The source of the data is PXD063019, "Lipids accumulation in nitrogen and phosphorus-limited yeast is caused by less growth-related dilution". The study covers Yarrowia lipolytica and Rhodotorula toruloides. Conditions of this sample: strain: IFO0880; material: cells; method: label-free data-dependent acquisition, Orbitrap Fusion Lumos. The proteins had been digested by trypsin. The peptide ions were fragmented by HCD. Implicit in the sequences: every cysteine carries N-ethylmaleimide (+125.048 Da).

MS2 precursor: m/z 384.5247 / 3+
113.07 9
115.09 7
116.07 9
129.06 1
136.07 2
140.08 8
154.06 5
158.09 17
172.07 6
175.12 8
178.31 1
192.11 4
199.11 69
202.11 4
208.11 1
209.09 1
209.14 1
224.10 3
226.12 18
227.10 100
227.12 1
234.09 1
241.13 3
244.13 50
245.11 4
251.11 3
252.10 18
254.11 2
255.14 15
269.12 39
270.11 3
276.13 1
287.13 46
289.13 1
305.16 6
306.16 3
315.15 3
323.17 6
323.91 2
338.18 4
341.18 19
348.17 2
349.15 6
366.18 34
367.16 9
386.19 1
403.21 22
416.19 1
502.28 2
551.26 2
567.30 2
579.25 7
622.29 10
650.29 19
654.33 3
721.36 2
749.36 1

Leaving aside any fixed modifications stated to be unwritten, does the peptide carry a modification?
The answer is no.

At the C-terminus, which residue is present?
The residue is arginine (R).

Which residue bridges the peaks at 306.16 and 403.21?
Gap of 97.05 observed, consistent with residue mass 97.05 for proline (P).

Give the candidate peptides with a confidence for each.
DRGSYAVPMR (prob. 99%)

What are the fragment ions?
y1 (175.12), y2 (306.16), y3 (403.21), y3^2 (202.11), y4 (502.28), b4 (416.19), b5 (579.25), b6 (650.29), b7 (749.36), y1-17 (158.09), y2-17 (289.13), y3-17 (386.19), b7-18^2 (366.18), a5 (551.26), a6 (622.29), a7 (721.36), imm. Y (136.07)

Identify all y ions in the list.
y1, y2, y3 and y4.

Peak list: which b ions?
b4, b5, b6 and b7.

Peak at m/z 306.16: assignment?
That peak, m/z 306.16, is y2: the last 2 residues (MR), charge 1+.